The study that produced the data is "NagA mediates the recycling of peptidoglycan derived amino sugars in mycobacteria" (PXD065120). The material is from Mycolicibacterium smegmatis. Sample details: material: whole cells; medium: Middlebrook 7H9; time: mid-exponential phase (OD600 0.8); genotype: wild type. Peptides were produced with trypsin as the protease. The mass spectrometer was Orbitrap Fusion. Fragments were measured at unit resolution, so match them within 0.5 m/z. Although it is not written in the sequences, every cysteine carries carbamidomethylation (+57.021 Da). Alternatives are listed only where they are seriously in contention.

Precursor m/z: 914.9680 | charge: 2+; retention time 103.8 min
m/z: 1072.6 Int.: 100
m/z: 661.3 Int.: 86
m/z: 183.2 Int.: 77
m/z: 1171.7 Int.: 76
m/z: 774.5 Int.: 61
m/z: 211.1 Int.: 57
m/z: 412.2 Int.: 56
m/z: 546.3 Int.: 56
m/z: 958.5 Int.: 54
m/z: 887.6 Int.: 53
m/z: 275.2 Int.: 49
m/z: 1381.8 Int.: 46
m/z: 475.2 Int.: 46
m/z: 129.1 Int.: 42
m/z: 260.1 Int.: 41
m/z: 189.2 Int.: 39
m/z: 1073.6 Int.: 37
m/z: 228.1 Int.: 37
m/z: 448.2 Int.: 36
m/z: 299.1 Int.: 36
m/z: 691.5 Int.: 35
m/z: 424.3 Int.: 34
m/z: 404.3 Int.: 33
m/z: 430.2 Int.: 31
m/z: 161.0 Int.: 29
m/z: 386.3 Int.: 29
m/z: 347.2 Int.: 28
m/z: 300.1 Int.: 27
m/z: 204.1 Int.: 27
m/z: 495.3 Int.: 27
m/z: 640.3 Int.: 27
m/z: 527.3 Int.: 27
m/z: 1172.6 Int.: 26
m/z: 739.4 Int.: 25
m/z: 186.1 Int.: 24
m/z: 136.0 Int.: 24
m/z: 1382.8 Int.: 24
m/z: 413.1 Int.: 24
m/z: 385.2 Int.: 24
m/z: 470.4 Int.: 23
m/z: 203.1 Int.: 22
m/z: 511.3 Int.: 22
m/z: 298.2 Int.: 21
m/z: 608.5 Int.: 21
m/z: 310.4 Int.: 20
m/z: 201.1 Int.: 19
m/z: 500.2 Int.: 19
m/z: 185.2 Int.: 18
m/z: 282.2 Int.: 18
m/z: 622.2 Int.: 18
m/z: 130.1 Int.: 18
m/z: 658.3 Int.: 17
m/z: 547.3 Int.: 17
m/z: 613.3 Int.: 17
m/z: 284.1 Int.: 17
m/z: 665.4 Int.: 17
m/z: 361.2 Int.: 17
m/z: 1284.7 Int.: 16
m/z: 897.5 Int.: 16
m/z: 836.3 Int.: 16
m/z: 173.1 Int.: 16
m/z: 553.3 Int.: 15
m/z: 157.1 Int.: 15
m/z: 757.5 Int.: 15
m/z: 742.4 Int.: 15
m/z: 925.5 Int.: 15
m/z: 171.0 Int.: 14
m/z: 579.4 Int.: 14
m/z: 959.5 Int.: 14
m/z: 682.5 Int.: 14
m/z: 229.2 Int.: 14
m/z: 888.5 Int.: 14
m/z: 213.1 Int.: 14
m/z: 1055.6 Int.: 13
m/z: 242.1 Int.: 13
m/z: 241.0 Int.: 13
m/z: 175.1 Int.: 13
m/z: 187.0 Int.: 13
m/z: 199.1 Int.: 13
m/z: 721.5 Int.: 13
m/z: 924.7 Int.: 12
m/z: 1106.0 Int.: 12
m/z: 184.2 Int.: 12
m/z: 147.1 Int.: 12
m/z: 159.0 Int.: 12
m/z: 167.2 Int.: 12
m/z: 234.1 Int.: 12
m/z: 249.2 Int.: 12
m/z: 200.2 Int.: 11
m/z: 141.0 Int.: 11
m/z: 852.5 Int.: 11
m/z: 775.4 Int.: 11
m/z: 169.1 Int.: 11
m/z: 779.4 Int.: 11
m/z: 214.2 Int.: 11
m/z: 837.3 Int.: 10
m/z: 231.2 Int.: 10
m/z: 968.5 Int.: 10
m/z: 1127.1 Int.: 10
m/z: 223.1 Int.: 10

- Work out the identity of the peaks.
  y11	1072.6
y7	661.3
y12	1171.7
y8	774.5
y6	546.3
y10	958.5
y9	887.6
y3	275.2
y14	1381.8
y5	475.2
y1-H2O	129.1
b2	189.2
y11 iso1	1073.6
b3-H2O	228.1
b5	448.2
y14++	691.5
y4	404.3
b5-H2O	430.2
y4-H2O	386.3
y2	204.1
b7-H2O	640.3
b6-H2O	527.3
y12 iso1	1172.6
b8-H2O	739.4
y2-H2O	186.1
y14 iso1	1382.8
b7	658.3
y6 iso1	547.3
b4	361.2
y13	1284.7
b8	757.5
b10-NH3	925.5
b2-H2O	171.0
y10 iso1	959.5
y9 iso1	888.5
b11	1055.6
y1	147.1
y8 iso1	775.4

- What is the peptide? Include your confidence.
  TSGDSPIVNALIDAAEAGK - secure, 99%